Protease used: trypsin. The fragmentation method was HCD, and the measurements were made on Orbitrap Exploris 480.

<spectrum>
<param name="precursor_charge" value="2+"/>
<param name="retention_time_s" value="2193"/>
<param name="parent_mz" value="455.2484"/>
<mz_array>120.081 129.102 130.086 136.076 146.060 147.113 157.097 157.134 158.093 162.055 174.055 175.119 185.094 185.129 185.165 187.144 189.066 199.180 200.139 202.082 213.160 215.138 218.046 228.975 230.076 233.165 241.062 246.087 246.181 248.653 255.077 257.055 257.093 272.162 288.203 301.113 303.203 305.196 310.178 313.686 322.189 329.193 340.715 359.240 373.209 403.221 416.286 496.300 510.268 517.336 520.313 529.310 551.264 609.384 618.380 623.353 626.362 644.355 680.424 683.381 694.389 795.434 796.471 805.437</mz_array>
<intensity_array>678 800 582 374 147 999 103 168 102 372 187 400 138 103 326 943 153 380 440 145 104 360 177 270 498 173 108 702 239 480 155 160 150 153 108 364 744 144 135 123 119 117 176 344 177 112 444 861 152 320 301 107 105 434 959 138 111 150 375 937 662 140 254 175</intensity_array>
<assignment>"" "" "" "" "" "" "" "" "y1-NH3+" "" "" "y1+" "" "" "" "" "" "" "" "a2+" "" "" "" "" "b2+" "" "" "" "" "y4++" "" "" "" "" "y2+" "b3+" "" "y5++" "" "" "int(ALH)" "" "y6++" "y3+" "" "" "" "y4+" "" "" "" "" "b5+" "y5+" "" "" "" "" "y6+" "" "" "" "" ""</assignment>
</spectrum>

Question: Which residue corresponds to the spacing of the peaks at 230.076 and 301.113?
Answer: Spacing 71.037 -> alanine (A), residue mass 71.037.

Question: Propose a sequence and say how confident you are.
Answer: NDALHALR [99%]

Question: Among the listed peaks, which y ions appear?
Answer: y1, y2, y3, y4, y5 and y6.

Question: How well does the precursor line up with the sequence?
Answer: The computed m/z is 455.2487; the error is therefore -0.6 ppm.

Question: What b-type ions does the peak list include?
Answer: b2, b3 and b5.